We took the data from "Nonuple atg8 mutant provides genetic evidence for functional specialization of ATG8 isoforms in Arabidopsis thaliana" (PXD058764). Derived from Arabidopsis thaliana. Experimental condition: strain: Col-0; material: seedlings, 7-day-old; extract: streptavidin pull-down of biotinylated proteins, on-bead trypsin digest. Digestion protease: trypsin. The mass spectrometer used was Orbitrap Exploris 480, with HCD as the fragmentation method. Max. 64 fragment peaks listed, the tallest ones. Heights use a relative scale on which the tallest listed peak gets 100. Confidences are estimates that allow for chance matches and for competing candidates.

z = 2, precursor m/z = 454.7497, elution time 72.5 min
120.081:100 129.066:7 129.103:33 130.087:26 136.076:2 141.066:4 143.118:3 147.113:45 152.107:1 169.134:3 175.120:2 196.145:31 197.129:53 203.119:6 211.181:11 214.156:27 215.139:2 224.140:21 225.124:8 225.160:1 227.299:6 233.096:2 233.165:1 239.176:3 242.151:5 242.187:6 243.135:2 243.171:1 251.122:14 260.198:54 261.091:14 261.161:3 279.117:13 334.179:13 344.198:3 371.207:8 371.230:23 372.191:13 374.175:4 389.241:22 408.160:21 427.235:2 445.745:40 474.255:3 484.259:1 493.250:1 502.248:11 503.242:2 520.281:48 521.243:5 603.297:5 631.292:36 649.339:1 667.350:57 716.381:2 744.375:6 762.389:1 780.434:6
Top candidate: QLFMELK
Chance of being right: 0.99
Modified residues: none
Molecular formula: C42H69N9O11S
Theoretical neutral mass: 907.4837 Da
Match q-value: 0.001
Measured neutral mass: 907.485 Da
Fragment assignments: imm F = 120.08, y1-H2O = 129.10, y1-NH3 = 130.09, y1 = 147.11, a2 = 214.16, internal EL-CO = 215.14, b2-H2O = 224.14, b2-NH3 = 225.12, internal ME-CO = 233.10, internal LF-CO = 233.17, b2 = 242.15, y2-H2O = 242.19, internal EL = 243.14, y2-NH3 = 243.17, internal FM-CO = 251.12, y2 = 260.20, internal ME = 261.09, internal LF = 261.16, internal FM = 279.12, y5++ = 334.18, b3-H2O = 371.21, y3-H2O = 371.23, b3-NH3 = 372.19, internal MEL = 374.18, y3 = 389.24, internal FME = 408.16, prec-H2O++ = 445.75, b4-H2O = 502.25, y4 = 520.28, internal LFME = 521.24, b5-H2O = 631.29, y5-H2O = 649.34, y5 = 667.35, b6-H2O = 744.38, b6 = 762.39, y6 = 780.43